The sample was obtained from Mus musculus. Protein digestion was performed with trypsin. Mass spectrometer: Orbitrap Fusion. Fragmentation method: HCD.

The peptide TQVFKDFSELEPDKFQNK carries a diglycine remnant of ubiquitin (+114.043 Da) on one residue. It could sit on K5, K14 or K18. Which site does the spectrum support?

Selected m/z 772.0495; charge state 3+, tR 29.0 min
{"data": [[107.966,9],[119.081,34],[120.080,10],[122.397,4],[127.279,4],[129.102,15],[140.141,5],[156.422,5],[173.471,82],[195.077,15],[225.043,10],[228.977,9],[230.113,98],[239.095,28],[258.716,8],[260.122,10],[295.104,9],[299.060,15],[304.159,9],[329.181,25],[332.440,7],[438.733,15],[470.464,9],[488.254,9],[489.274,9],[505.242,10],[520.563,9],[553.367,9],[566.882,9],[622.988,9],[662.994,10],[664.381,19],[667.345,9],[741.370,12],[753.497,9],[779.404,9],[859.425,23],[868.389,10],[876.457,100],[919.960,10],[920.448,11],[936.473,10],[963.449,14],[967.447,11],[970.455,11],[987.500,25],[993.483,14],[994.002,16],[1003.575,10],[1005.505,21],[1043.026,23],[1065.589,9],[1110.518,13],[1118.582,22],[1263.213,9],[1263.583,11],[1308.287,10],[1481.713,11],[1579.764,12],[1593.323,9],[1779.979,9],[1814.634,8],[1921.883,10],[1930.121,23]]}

K5 is the site: TQVFK[+114.0429]DFSELEPDKFQNK. Putting the modification on K5 matches y(7) at 876.457, y(8) at 1005.505 and y(9) at 1118.582; putting it on K14 does not. The evidence from y(7) at 876.457, y(8) at 1005.505 and y(9) at 1118.582 fits K5 and not K18.

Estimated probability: 0.99
Annotated peaks: 120.080 is imm(F), 129.102 is y(1)-H2O, 230.113 is b(2), 329.181 is b(3), 438.733 is y(7)++, 488.254 is int(PDKF), 505.242 is int(FK[+114.0429]D), 664.381 is y(5), 741.370 is y(12)++, 779.404 is y(6), 859.425 is y(7)-NH3, 876.457 is y(7), 919.960 is y(14)++, 963.449 is b(15)++, 987.500 is y(8)-H2O, 993.483 is y(15)++, 1005.505 is y(8), 1043.026 is y(16)++, 1118.582 is y(9), 1481.713 is y(12)